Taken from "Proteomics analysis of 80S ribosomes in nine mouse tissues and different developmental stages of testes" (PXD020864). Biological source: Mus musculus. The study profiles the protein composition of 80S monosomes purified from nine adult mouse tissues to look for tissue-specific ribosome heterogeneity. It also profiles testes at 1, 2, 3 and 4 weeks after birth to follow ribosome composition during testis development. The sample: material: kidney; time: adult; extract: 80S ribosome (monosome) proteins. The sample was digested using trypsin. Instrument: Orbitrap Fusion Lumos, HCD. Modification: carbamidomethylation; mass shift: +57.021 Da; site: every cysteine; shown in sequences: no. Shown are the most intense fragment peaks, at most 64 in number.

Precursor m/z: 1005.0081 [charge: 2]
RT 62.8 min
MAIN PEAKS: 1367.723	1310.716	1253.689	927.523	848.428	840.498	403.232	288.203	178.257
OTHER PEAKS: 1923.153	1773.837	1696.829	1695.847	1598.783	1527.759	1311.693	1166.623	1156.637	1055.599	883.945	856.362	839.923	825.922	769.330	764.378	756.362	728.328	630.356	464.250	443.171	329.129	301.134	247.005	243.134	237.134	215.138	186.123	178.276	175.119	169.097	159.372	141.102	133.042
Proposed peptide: ELAPACGGPTQSPINIDLR
Estimated confidence: confident, 99%
Modified residues: only the fixed ones
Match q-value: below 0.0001
Precursor neutral mass: 2008.002 Da
Residues the ladder does not order: E1-L2, P13-I14, N15-I16
Annotated peaks:
mz,ion
133.042,immonium C(cam)
141.102,AP-CO internal
169.097,AP internal
175.119,y1+
215.138,a2+
243.134,b2+
288.203,y2+
329.129,PAC internal
403.232,y3+
443.171,PACGG internal
464.250,b5-H2O+
630.356,y5+
764.378,y14++
839.923,y16-NH3++
840.498,y7+
848.428,y16++
883.945,y17++
927.523,y8+
1055.599,y9+
1156.637,y10+
1253.689,y11+
1310.716,y12+
1367.723,y13+
1527.759,y14+
1598.783,y15+
1695.847,y16+